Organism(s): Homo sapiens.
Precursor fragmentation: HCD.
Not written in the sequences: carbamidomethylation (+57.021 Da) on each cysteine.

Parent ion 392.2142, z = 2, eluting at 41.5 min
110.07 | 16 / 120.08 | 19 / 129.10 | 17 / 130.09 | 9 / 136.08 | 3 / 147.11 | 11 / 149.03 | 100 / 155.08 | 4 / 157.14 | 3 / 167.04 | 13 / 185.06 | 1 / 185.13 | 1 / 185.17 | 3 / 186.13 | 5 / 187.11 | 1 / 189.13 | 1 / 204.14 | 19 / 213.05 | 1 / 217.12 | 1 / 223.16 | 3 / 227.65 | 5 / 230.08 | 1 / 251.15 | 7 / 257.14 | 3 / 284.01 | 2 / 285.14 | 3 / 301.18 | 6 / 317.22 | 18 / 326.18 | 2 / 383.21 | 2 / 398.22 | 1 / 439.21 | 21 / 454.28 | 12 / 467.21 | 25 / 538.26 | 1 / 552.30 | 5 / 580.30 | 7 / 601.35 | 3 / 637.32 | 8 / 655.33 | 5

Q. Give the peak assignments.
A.
y1 +K 147.11
y2 +G 204.14
y3 +L 317.22
y4 +H 454.28
y4++ 227.65
y5 +F 601.35
y5++ 301.18
b4 467.21
b5 +L 580.30
b6 +G 637.32
y1-H2O 129.10
y1-NH3 130.09
y2-H2O 186.13
y2-NH3 187.11
a2 155.08
a4 439.21
a5 552.30
p-H2O++ 383.21
HL-CO internal 223.16
HL internal 251.15
FH-CO internal 257.14
FH internal 285.14
FHL internal 398.22
H immonium 110.07
F immonium 120.08

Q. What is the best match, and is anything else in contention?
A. [-17.0265]-QAFHLGK (99%)

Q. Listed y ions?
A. y1, y2, y3, y4 and y5.

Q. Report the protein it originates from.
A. Apolipoprotein D (APOD, P05090), residues 21 to 27.

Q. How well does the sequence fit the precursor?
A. Against the calculated m/z of 392.2110, the error is +8.1 ppm.